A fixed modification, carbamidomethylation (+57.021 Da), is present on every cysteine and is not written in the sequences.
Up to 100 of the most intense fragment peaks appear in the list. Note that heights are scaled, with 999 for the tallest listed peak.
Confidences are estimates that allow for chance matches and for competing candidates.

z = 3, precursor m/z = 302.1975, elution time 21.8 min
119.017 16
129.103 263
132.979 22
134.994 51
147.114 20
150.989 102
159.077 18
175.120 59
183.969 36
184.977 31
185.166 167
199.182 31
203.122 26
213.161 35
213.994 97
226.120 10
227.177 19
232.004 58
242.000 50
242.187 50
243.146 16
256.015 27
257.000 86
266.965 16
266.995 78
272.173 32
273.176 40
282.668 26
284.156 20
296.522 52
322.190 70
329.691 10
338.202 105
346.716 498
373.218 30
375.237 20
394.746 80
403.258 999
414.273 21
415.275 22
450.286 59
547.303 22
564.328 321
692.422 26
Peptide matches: {"VLKNKFR": "very strong, 99%"}
Modified residues: none | Formula: C42H73N13O9 | Theoretical neutral mass: 903.5654 Da | Error: +5.8 ppm | Share of listed intensity explained: 67% | Neutral mass: 903.571 Da | Residues whose order the peaks leave open: none
Fragment ions:
y1: 175.120
y2: 322.190
y3: 450.286
y4: 564.328
y4^2+: 282.668
y5: 692.422
y5^2+: 346.716
y6^2+: 403.258
b2: 213.161
y4-17: 547.303
y5-17^2+: 338.202
y6-17^2+: 394.746
a2: 185.166
prec-17^3+: 296.522
LK internal: 242.187
KN internal: 243.146

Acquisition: The sample comes from Homo sapiens. Digest: trypsin. Peptide fragmentation: HCD.